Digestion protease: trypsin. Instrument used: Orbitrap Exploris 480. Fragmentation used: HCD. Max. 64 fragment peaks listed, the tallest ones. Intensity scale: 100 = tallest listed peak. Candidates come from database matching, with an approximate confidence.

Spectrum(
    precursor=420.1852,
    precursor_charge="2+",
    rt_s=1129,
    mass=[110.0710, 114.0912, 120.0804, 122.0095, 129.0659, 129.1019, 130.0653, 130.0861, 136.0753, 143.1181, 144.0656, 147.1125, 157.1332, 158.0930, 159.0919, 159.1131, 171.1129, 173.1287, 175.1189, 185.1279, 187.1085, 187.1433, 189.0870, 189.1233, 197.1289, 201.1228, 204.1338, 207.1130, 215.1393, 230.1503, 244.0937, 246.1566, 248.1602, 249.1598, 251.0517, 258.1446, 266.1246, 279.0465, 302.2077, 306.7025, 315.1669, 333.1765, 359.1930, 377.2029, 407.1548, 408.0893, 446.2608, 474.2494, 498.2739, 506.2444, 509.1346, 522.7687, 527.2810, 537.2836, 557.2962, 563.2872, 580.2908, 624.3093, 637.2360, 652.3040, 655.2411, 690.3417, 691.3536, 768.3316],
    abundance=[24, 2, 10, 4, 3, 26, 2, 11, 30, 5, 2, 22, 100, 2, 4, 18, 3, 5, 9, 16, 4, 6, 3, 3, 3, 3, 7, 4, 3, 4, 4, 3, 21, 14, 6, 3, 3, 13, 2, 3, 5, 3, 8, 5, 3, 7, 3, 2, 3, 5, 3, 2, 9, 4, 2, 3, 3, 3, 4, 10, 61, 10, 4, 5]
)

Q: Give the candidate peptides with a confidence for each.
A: AIC[+45.9877]EETK (99%)

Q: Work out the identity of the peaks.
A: 129.1019 = y1-H2O+, 130.0861 = y1-NH3+, 147.1125 = y1+, 157.1332 = a2+, 185.1279 = b2+, 230.1503 = y2-H2O+, 248.1602 = y2+, 251.0517 = internal C[+45.9877]E-CO, 279.0465 = internal C[+45.9877]E, 359.1930 = y3-H2O+, 377.2029 = y3+, 408.0893 = internal C[+45.9877]EE, 506.2444 = y4+, 509.1346 = internal C[+45.9877]EET, 637.2360 = y5-H2O+, 655.2411 = y5+, 768.3316 = y6+

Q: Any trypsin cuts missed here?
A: None.

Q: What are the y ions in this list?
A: y1, y2, y3, y4, y5 and y6.

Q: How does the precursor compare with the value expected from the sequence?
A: The calculated m/z comes out at 420.1855, for an error of -0.7 ppm.